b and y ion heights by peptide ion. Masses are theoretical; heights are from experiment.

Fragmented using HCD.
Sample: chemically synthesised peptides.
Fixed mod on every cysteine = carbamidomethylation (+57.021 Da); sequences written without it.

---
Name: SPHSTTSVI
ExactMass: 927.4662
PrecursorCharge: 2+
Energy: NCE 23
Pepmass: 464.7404
peakList:
- [132.102, 1000, "y1"]
- [185.092, 8, "b2"]
- [231.170, 164, "y2"]
- [318.202, 11, "y3"]
- [322.151, 18, "b3"]
- [349.659, 61, "b7²⁺"]
- [399.193, 197, "b8²⁺"]
- [409.183, 24, "b4"]
- [510.231, 31, "b5"]
- [611.278, 93, "b6"]
- [698.310, 587, "b7"]
- [797.379, 797, "b8"]

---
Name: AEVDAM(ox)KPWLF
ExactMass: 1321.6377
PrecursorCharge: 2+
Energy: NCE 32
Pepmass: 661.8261
peakList:
- [166.086, 274, "y1"]
- [201.087, 1000, "b2"]
- [279.170, 168, "y2"]
- [300.155, 92, "b3"]
- [415.182, 64, "b4"]
- [429.705, 18, "b8²⁺"]
- [454.739, 20, "y7²⁺"]
- [465.250, 72, "y3"]
- [486.219, 27, "b5"]
- [561.786, 16, "y9²⁺"]
- [562.302, 261, "y4"]
- [633.255, 49, "b6"]
- [690.397, 140, "y5"]
- [761.350, 38, "b7"]
- [837.433, 103, "y6"]
- [858.403, 161, "b8"]
- [908.470, 139, "y7"]
- [1023.497, 315, "y8"]
- [1044.482, 109, "b9"]
- [1122.565, 123, "y9"]
- [1157.566, 21, "b10"]

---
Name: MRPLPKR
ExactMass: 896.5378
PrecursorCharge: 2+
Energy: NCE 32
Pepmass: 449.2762
peakList:
- [175.119, 1000, "y1"]
- [288.149, 365, "b2"]
- [303.214, 398, "y2"]
- [305.705, 151, "y5²⁺"]
- [400.267, 126, "y3"]
- [498.286, 161, "b4"]
- [610.404, 901, "y5"]
- [723.433, 493, "b6"]

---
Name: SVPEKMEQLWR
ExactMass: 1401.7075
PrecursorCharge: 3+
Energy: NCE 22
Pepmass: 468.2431
peakList:
- [175.119, 8, "y1"]
- [187.108, 164, "b2"]
- [237.645, 1, "y3²⁺"]
- [301.674, 1, "y4²⁺"]
- [361.198, 12, "y2"]
- [401.194, 5, "b7²⁺"]
- [474.282, 9, "y3"]
- [495.763, 40, "y7²⁺"]
- [560.284, 24, "y8²⁺"]
- [602.341, 9, "y4"]
- [608.811, 1000, "y9²⁺"]
- [658.345, 3, "y10²⁺"]
- [731.383, 9, "y5"]
- [862.424, 15, "y6"]
- [990.519, 9, "y7"]
- [1042.524, 2, "b9"]
- [1119.562, 2, "y8"]

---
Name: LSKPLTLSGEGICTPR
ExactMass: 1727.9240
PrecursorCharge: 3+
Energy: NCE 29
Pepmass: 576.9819
peakList:
- [175.119, 55, "y1"]
- [201.123, 112, "b2"]
- [267.129, 96, "y4²⁺"]
- [272.172, 150, "y2"]
- [323.671, 48, "y5²⁺"]
- [329.218, 16, "b3"]
- [352.181, 25, "y6²⁺"]
- [373.219, 179, "y3"]
- [416.703, 16, "y7²⁺"]
- [420.763, 23, "b8²⁺"]
- [449.274, 20, "b9²⁺"]
- [488.729, 14, "y9²⁺"]
- [513.795, 22, "b10²⁺"]
- [533.250, 1000, "y4"]
- [539.355, 21, "b5"]
- [542.306, 38, "b11²⁺"]
- [545.271, 16, "y10²⁺"]
- [640.403, 162, "b6"]
- [646.334, 178, "y5"]
- [700.864, 48, "y13²⁺"]
- [703.356, 686, "y6"]
- [753.487, 103, "b7"]
- [764.911, 68, "y14²⁺"]
- [808.427, 58, "y15²⁺"]
- [832.398, 125, "y7"]
- [840.519, 51, "b8"]
- [889.420, 238, "y8"]
- [897.540, 58, "b9"]
- [976.452, 239, "y9"]
- [1026.583, 44, "b10"]
- [1083.604, 140, "b11"]
- [1089.536, 24, "y10"]
- [1190.583, 18, "y11"]
- [1400.720, 14, "y13"]

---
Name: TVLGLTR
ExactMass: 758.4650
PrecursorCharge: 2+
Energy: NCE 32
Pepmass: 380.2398
peakList:
- [175.119, 111, "y1"]
- [201.123, 229, "b2"]
- [276.167, 28, "y2"]
- [389.251, 35, "y3"]
- [446.272, 378, "y4"]
- [559.356, 1000, "y5"]
- [658.425, 28, "y6"]

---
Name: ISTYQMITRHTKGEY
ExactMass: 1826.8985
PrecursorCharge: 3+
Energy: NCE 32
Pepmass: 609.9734
peakList:
- [182.081, 476, "y1"]
- [201.123, 299, "b2"]
- [496.240, 251, "y4"]
- [552.793, 89, "y9²⁺"]
- [597.288, 99, "y5"]
- [618.314, 273, "y10²⁺"]
- [682.343, 392, "y11²⁺"]
- [734.347, 112, "y6"]
- [763.875, 468, "y12²⁺"]
- [814.398, 611, "y13²⁺"]
- [857.914, 1000, "y14²⁺"]
- [890.448, 81, "y7"]
- [991.496, 175, "y8"]
- [1104.580, 193, "y9"]
- [1235.620, 137, "y10"]
- [1363.679, 67, "y11"]

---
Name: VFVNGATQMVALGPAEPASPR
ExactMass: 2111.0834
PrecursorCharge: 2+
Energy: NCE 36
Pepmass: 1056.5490
peakList:
- [175.119, 74, "y1"]
- [247.144, 384, "b2"]
- [272.172, 238, "y2"]
- [346.213, 52, "b3"]
- [359.204, 74, "y3"]
- [527.294, 1000, "y5"]
- [656.336, 68, "y6"]
- [727.373, 37, "y7"]
- [817.420, 33, "b8"]
- [824.426, 409, "y8"]
- [881.448, 962, "y9"]
- [994.532, 351, "y10"]
- [1065.569, 680, "y11"]
- [1164.637, 411, "y12"]
- [1295.678, 326, "y13"]
- [1423.736, 175, "y14"]
- [1524.784, 188, "y15"]
- [1595.821, 48, "y16"]
- [1652.842, 61, "y17"]
- [1766.885, 41, "y18"]